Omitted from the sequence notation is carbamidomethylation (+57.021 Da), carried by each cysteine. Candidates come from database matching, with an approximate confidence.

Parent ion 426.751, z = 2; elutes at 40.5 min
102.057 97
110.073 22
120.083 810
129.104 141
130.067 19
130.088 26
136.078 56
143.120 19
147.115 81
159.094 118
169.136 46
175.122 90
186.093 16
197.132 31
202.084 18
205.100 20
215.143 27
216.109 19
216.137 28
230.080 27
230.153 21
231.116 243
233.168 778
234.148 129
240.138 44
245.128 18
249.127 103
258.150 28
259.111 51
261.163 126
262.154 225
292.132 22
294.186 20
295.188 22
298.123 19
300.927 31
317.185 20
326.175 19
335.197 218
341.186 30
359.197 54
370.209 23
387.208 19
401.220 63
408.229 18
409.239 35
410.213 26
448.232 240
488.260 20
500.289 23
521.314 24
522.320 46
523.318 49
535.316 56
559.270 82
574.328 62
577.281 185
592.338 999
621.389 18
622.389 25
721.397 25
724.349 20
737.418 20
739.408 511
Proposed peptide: LFGSITSK
Match probability: 0.99
Chemical formula: C39H65N9O12
Calculated mass: 851.4753 Da
Share of listed intensity explained: 66%
Bonds covered: 6 of 7
Neutral mass: 851.487 Da
Stretches of unproven order: S4-I5
Peak annotations:
ion	m/z
y1	147.115
y2	234.148
y3	335.197
y5	535.316
y6	592.338
y7	739.408
y7++	370.209
b2	261.163
y1-H2O	129.104
y1-NH3	130.088
y2-H2O	216.137
y3-H2O	317.185
y6-H2O	574.328
y7-H2O	721.397
b4-H2O	387.208
b5-H2O	500.289
a2	233.168
IT-H2O internal	197.132
FG internal	205.100
IT internal	215.143
GSI-H2O internal	240.138
GSI internal	258.150
FGS internal	292.132
GSIT internal	359.197
Imm-F	120.083

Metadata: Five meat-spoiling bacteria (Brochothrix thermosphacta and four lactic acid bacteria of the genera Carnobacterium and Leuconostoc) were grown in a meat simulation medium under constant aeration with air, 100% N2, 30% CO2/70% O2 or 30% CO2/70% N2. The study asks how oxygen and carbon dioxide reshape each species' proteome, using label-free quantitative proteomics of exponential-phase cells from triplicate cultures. Digestion: trypsin. Instrument and fragmentation method: Q Exactive HF-X, HCD.